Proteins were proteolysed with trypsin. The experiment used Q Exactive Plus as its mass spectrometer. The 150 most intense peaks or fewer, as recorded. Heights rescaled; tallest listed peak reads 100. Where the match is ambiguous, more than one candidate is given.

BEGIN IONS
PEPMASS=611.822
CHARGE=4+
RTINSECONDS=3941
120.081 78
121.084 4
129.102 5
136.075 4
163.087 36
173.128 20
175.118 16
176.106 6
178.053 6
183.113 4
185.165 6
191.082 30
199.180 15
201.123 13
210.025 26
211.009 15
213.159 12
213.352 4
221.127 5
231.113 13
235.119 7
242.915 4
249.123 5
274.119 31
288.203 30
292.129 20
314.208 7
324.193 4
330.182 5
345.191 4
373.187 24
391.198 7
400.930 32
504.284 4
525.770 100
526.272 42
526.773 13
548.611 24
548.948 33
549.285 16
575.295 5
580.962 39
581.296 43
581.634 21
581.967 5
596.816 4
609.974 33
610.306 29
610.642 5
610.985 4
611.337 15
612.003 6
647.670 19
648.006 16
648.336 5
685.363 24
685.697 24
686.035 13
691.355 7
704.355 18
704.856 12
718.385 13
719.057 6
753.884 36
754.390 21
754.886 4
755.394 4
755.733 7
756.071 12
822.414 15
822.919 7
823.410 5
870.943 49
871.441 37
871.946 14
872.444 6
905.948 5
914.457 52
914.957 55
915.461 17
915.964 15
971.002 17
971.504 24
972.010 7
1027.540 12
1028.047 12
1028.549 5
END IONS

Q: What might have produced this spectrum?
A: [+43.0058]-FTVLISPHVNKDARDQYEIR
Estimated confidence: high, 85%

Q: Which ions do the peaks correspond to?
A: 175.118 (y(1) +R), 288.203 (y(2) +I), 525.770 (y(8)^2), 704.355 (y(11)^2 +NKD), 753.884 (y(12)^2 +V), 822.414 (y(13)^2 +H), 548.611 (y(13)^3), 870.943 (y(14)^2 +P), 580.962 (y(14)^3), 914.457 (y(15)^2 +S), 609.974 (y(15)^3), 971.002 (y(16)^2 +I), 647.670 (y(16)^3), 1027.540 (y(17)^2 +L), 685.363 (y(17)^3), 718.385 (y(18)^3 +V), 191.082 (b(1) +[+43.0058]-F), 292.129 (b(2) +T), 391.198 (b(3) +V), 504.284 (b(4) +L), 905.948 (y(15)-NH3^2), 274.119 (b(2)-H2O), 373.187 (b(3)-H2O), 163.087 (a(1)), 173.128 (TV-CO internal), 183.113 (TV-H2O internal), 185.165 (VL-CO internal), 201.123 (TV internal), 213.159 (VL internal), 235.119 (PH internal), 314.208 (TVL internal), 691.355 (PHVNKD internal), 120.081 (imm F), 136.075 (imm Y), 121.084 (imm F isotope), 526.272 (y(8)^2 isotope), 526.773 (y(8)^2 2nd isotope), 548.948 (y(13)^3 isotope), 549.285 (y(13)^3 2nd isotope), 581.296 (y(14)^3 isotope), 581.634 (y(14)^3 2nd isotope), 581.967 (y(14)^3 3rd isotope), 610.306 (y(15)^3 isotope), 610.642 (y(15)^3 2nd isotope), 648.006 (y(16)^3 isotope), 648.336 (y(16)^3 2nd isotope), 685.697 (y(17)^3 isotope), 686.035 (y(17)^3 2nd isotope), 704.856 (y(11)^2 isotope), 754.390 (y(12)^2 isotope), 754.886 (y(12)^2 2nd isotope), 755.394 (y(12)^2 3rd isotope), 822.919 (y(13)^2 isotope), 871.441 (y(14)^2 isotope), 871.946 (y(14)^2 2nd isotope), 872.444 (y(14)^2 3rd isotope), 914.957 (y(15)^2 isotope), 915.461 (y(15)^2 2nd isotope), 915.964 (y(15)^2 3rd isotope), 971.504 (y(16)^2 isotope), 972.010 (y(16)^2 2nd isotope), 1028.047 (y(17)^2 isotope), 1028.549 (y(17)^2 2nd isotope)